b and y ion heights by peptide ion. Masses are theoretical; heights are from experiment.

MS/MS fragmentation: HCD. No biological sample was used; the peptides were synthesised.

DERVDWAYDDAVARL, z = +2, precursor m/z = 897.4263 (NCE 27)
[245.077,10] "b2"; [401.178,30] "b3"; [500.246,40] "b4"; [529.346,230] "y5"; [615.273,220] "b5";
[633.257,10] "b10++"; [644.373,140] "y6"; [759.400,10] "y7"; [775.392,100] "y13++"; [801.353,20] "b6";
[831.879,70] "b14++"; [839.913,999] "y14++"; [872.390,20] "b7"; [922.463,30] "y8"; [993.500,50] "y9";
[1035.453,30] "b8"; [1150.480,140] "b9"; [1179.579,230] "y10"; [1265.507,150] "b10"; [1294.606,40] "y11";
[1336.544,20] "b11"; [1393.675,30] "y12"; [1435.612,20] "b12"

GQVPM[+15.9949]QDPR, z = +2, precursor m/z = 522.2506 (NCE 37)
[175.119,50] "y1"; [186.087,589] "b2"; [272.172,999] "y2"; [285.156,30] "b3"; [380.176,30] "y6++";
[515.257,20] "y4"; [662.293,20] "y5"; [759.345,200] "y6"; [858.414,20] "y7"

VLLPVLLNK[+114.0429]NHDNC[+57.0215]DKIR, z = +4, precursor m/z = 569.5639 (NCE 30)
[175.119,50] "y1"; [213.160,649] "b2"; [288.203,10] "y2"; [326.244,70] "b3"; [403.203,30] "y6++";
[416.298,50] "y3"; [423.297,40] "b4"; [460.716,10] "y7++"; [509.908,20] "y11+++"; [529.246,40] "y8++";
[531.325,10] "y4"; [547.602,70] "y12+++"; [585.297,160] "y13+++"; [586.267,40] "y9++"; [618.320,70] "y14+++";
[650.671,999] "y15+++"; [688.365,150] "y16+++"; [691.356,30] "y5"; [707.336,80] "y10++"; [764.358,290] "y11++";
[805.398,60] "y6"; [820.900,350] "y12++"; [877.442,639] "y13++"; [920.425,30] "y7"; [926.976,190] "y14++";
[975.502,90] "y15++"; [1057.484,10] "y8"; [1171.527,10] "y9"

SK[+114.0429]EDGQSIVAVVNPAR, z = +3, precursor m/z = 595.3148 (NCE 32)
[175.119,130] "y1"; [330.177,60] "b2"; [343.209,110] "y3"; [423.683,90] "b7++"; [457.252,300] "y4";
[459.220,60] "b3"; [480.225,40] "b8++"; [529.759,40] "b9++"; [556.320,599] "y5"; [655.389,500] "y6";
[726.426,999] "y7"; [759.327,150] "b6"; [825.494,749] "y8"; [846.359,420] "b7"; [938.578,50] "y9";
[959.443,290] "b8"; [1129.548,60] "b10"

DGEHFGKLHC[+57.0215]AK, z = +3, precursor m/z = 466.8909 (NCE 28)
[147.113,140] "y1"; [173.056,140] "b2"; [218.150,70] "y2"; [258.123,386] "y4++"; [302.098,88] "b3";
[314.665,316] "y5++"; [378.181,333] "y3"; [378.713,53] "y6++"; [386.175,70] "b7++"; [407.224,298] "y7++";
[439.157,263] "b4"; [442.717,140] "b8++"; [480.758,754] "y8++"; [511.246,175] "b9++"; [515.240,631] "y4";
[549.287,999] "y9++"; [586.226,140] "b5"; [591.261,70] "b10++"; [613.809,158] "y10++"; [626.780,281] "b11++";
[628.324,263] "y5"; [642.319,175] "y11++"; [643.247,105] "b6"; [771.342,158] "b7"; [813.440,123] "y7";
[884.426,35] "b8"; [960.508,88] "y8"

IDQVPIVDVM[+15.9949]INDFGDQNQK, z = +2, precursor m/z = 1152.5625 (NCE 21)
[357.177,300] "b3"; [456.245,400] "b4"; [765.451,200] "b7"; [924.943,999] "y16++"; [1539.674,200] "y13";
[1848.880,400] "y16"

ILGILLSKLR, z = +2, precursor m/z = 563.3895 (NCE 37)
[175.119,210] "y1"; [227.175,290] "b2"; [284.197,539] "b3"; [288.203,40] "y2"; [365.253,100] "y6++";
[397.281,100] "b4"; [416.298,50] "y3"; [421.795,20] "y7++"; [450.305,90] "y8++"; [503.330,300] "y4";
[506.848,110] "y9++"; [510.365,10] "b5"; [616.414,460] "y5"; [729.498,619] "y6"; [842.582,80] "y7";
[899.604,999] "y8"; [1012.688,170] "y9"

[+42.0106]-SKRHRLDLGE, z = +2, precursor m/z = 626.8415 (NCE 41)
[148.060,140] "y1"; [205.082,170] "y2"; [354.207,180] "b5++"; [410.749,50] "b6++"; [414.246,160] "b3";
[468.262,999] "b7++"; [498.273,40] "y8++"; [524.804,30] "b8++"; [551.305,80] "b4"; [553.315,80] "b9++";
[562.320,559] "y9++"; [702.378,110] "y6"; [839.437,370] "y7"

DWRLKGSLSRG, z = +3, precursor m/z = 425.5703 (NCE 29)
[216.632,29] "y4++"; [229.611,15] "b3++"; [260.148,44] "y5++"; [288.659,29] "y6++"; [302.114,59] "b2";
[319.172,323] "y3"; [350.200,88] "b5++"; [352.706,73] "y7++"; [378.711,118] "b6++"; [409.248,29] "y8++";
[422.227,59] "b7++"; [432.257,323] "y4"; [458.215,279] "b3"; [487.299,338] "y9++"; [519.289,279] "y5";
[571.299,191] "b4"; [576.310,999] "y6"; [580.338,103] "y10++"; [699.394,118] "b5"; [704.405,29] "y7"

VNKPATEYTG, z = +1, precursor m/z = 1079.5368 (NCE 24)
[510.303,110] "b5"; [611.351,130] "b6"; [738.330,999] "y7"; [740.394,340] "b7"; [866.425,250] "y8";
[903.457,370] "b8"; [980.468,40] "y9"; [1004.505,320] "b9"